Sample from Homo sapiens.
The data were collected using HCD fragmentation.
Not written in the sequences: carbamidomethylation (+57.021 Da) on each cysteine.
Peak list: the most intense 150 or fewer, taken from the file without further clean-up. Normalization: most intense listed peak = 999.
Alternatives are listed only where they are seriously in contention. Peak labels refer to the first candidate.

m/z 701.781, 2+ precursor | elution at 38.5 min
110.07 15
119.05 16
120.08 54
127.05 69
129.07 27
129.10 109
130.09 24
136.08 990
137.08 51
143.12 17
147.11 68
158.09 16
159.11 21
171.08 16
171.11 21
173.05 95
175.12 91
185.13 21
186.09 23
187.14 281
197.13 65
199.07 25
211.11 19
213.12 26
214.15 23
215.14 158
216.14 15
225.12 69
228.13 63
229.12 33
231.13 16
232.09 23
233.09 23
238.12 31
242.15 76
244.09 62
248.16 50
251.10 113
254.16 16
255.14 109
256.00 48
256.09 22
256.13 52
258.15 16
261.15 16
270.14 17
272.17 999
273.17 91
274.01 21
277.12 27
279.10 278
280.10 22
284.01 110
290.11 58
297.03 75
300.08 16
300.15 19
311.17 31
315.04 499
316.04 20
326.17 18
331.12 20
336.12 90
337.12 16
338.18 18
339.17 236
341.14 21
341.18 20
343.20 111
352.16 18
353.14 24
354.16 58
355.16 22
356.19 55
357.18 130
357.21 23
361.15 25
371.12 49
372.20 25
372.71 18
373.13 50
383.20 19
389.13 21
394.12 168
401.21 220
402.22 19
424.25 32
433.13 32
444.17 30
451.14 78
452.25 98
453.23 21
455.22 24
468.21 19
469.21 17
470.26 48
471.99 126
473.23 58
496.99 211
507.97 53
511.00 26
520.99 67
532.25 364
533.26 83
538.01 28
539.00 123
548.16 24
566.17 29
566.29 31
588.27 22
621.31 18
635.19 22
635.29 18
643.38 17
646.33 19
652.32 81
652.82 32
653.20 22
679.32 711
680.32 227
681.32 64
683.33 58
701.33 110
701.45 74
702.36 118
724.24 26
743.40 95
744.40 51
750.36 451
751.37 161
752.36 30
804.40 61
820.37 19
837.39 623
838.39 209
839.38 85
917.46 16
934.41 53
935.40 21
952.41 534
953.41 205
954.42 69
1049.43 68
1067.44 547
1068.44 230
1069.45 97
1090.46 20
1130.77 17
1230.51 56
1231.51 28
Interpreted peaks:
immonium F: 120.08
immonium Y: 136.08
immonium Y iso1: 137.08
y(1)-NH3: 158.09
b(2): 173.05
y(1): 175.12
int(DY-CO): 251.10
y(2)-NH3: 255.14
y(2): 272.17
y(2) iso1: 273.17
int(DY): 279.10
int(DY) iso1: 280.10
b(3): 336.12
b(3) iso1: 337.12
int(DDSA): 389.13
int(DYD): 394.12
y(3): 401.21
y(3) iso1: 402.22
b(4)-H2O: 433.13
b(4): 451.14
y(4): 532.25
y(4) iso1: 533.26
b(5)-H2O: 548.16
b(5): 566.17
b(6)-H2O: 635.19
b(6): 653.20
y(5): 679.32
y(5) iso1: 680.32
y(5) iso2: 681.32
b(7): 724.24
y(6): 750.36
y(6) iso1: 751.37
y(6) iso2: 752.36
y(7)-NH3: 820.37
y(7): 837.39
y(7) iso1: 838.39
y(8)-H2O: 934.41
y(8)-NH3: 935.40
y(8): 952.41
y(8) iso1: 953.41
y(8) iso2: 954.42
y(9)-H2O: 1049.43
y(9): 1067.44
y(9) iso1: 1068.44
y(9) iso2: 1069.45
y(10): 1230.51
y(10) iso1: 1231.51
Peptide matches:
1. GDYDDSAFMEPR | confident
Mods: none | Molecular formula: C59H83N15O23S | Matched intensity: 61% | Bond coverage: 10 of 11